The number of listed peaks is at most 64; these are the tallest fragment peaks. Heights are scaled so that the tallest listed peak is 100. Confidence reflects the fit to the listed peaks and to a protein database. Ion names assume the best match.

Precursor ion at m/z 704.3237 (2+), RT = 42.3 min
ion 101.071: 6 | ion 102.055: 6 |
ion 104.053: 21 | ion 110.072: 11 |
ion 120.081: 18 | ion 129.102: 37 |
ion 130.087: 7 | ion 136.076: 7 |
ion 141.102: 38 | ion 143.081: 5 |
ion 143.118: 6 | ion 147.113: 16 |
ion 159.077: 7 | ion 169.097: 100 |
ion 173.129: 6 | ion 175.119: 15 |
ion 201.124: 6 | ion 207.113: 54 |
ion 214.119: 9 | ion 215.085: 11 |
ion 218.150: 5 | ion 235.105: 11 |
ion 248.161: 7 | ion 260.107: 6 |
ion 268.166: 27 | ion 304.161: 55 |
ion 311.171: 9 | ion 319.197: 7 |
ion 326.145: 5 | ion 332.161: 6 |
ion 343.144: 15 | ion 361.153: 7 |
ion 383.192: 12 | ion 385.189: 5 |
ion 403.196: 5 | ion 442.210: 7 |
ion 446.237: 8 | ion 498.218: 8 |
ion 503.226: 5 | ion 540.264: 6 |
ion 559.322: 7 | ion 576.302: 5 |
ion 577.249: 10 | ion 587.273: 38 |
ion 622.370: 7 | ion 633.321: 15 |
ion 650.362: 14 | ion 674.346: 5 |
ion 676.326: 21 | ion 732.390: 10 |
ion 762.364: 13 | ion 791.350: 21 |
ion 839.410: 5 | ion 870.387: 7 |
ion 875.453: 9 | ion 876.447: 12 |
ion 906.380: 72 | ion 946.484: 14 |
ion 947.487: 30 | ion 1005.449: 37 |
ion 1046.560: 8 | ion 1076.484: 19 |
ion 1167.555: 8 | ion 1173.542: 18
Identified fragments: 175.119 (y1), 304.161 (y2), 676.326 (y6), 791.350 (y7), 906.380 (y8), 1005.449 (y9), 503.226 (y9++), 1076.484 (y10), 1173.542 (y11), 587.273 (y11++), 235.105 (b2), 332.161 (b3), 403.196 (b4), 385.189 (b4-H2O), 207.113 (a2), 141.102 (PA-CO internal), 159.077 (TG internal), 169.097 (PA internal), 173.129 (VT-CO internal), 201.124 (VT internal), 268.166 (PAV internal), 383.192 (PAVN[Deamidated] internal), 498.218 (PAVN[Deamidated]D internal), 102.055 (imm E), 120.081 (imm F)
Proposed sequence: SFPAVN[Deamidated]DVTGDER
Confidence: firm, 99%
Close rivals: -
Modified residues: deamidation on N6
Precursor mass error: +1.0 ppm
Explained intensity: 60%
Bond coverage: 8 of 12
Protein match: TIGR04563 family protein (MXAN_4361, Q1D489)
Species: Myxococcus xanthus
Neutral mass: 1406.633 Da

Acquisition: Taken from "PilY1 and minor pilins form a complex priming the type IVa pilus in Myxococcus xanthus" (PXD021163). Organism: Myxococcus xanthus DK 1622. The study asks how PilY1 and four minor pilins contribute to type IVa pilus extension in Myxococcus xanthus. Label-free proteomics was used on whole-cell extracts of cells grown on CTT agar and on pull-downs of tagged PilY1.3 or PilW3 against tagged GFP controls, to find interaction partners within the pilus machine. Experimental condition: strain: DK1622 derivative. Proteins were cut into peptides with trypsin. Run on Q Exactive.